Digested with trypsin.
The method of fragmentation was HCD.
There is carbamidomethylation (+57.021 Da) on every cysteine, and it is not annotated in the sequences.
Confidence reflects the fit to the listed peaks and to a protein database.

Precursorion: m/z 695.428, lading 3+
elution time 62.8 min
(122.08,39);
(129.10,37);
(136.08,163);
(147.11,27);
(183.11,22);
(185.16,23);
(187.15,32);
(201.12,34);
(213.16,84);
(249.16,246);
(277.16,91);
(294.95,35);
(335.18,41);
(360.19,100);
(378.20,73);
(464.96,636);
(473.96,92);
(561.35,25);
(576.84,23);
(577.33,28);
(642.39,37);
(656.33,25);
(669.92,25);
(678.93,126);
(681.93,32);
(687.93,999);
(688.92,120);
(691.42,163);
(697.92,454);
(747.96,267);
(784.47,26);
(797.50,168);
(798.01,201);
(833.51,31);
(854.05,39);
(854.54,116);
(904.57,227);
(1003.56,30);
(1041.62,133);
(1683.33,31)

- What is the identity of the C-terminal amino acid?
  It is lysine (K).

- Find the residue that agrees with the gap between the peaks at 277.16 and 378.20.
  The gap equals 101.04 and corresponds to threonine (T), which has a residue mass of 101.05.

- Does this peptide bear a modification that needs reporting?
  No, none to report.

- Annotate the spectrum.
  747.96 -> y13++, 249.16 -> a2+, 904.57 -> y16++, 797.50 -> y14++, 136.08 -> immonium Y, 691.42 -> y12++, 1041.62 -> y9+, 360.19 -> b3-H2O+, 277.16 -> b2+, 378.20 -> b3+, 335.18 -> y3+, 854.05 -> y15++, 129.10 -> y1-H2O+, 147.11 -> y1+, 561.35 -> y5+, 576.84 -> y10-NH3++

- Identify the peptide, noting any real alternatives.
  1) LYTLVLVLQPQRVLLGMK, 0.99

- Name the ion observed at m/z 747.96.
  The ion y13++ gives the peak at m/z 747.96; it corresponds to the last 13 residues (LVLQPQRVLLGMK), charge 2+.

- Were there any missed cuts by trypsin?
  1, namely after R12.

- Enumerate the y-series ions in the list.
  y1, y3, y5, y9, y12, y13, y14, y15 and y16.

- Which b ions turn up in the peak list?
  b2 and b3.